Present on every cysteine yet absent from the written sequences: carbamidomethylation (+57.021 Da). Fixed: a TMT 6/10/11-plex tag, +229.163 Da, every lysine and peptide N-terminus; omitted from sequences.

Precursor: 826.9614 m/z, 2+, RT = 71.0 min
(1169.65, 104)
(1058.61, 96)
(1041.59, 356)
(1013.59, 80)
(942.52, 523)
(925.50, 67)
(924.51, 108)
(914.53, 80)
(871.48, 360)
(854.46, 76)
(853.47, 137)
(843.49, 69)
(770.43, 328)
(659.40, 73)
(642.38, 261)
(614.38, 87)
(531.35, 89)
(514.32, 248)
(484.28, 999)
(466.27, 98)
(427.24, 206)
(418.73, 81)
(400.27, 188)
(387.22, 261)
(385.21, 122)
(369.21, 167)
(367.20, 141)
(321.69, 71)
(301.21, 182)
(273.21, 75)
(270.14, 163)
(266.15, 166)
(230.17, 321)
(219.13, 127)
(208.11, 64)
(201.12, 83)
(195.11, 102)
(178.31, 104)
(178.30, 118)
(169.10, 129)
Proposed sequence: AVNQQTAVQPPATV
Chance of being right: 99%
Chemical formula: C69[13C]4H122N19[15N]O23; Calculated monoisotopic mass: 1651.9096 Da; Intensity explained: 86%; Cleavages seen: 11 of 13; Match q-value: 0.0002; Protein: Aminopeptidase N (Anpep, P97449); Protein positions: 523-536; Species: Mus musculus; Measured neutral mass: 1651.908 Da; Cleavage: one end was not made by the enzyme
Peak identities:
(1169.65, 104) = b9
(1058.61, 96) = ?
(1041.59, 356) = b8
(1013.59, 80) = a8
(942.52, 523) = b7
(925.50, 67) = b7-NH3
(924.51, 108) = b7-H2O
(914.53, 80) = a7
(871.48, 360) = b6
(854.46, 76) = b6-NH3
(853.47, 137) = b6-H2O
(843.49, 69) = a6
(770.43, 328) = b5
(659.40, 73) = ?
(642.38, 261) = b4
(614.38, 87) = a4
(531.35, 89) = ?
(514.32, 248) = b3
(484.28, 999) = y5
(466.27, 98) = y5-H2O
(427.24, 206) = ?
(418.73, 81) = ?
(400.27, 188) = b2
(387.22, 261) = y4
(385.21, 122) = ?
(369.21, 167) = y4-H2O
(367.20, 141) = int(PPAT)
(321.69, 71) = ?
(301.21, 182) = b1
(273.21, 75) = a1
(270.14, 163) = int(PAT)
(266.15, 166) = int(PPA)
(230.17, 321) = whole tag
(219.13, 127) = y2
(208.11, 64) = ?
(201.12, 83) = y2-H2O
(195.11, 102) = int(PP)
(178.31, 104) = ?
(178.30, 118) = ?
(169.10, 129) = int(PA)

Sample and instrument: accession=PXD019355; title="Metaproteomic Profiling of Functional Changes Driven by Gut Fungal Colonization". The sample was prepared from Mus musculus. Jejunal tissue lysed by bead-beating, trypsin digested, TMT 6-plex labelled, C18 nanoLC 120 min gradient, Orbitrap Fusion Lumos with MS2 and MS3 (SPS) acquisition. The sample: material: jejunal tissue. Proteolysis was carried out with trypsin. Instrument: Orbitrap Fusion Lumos (fragmentation by HCD).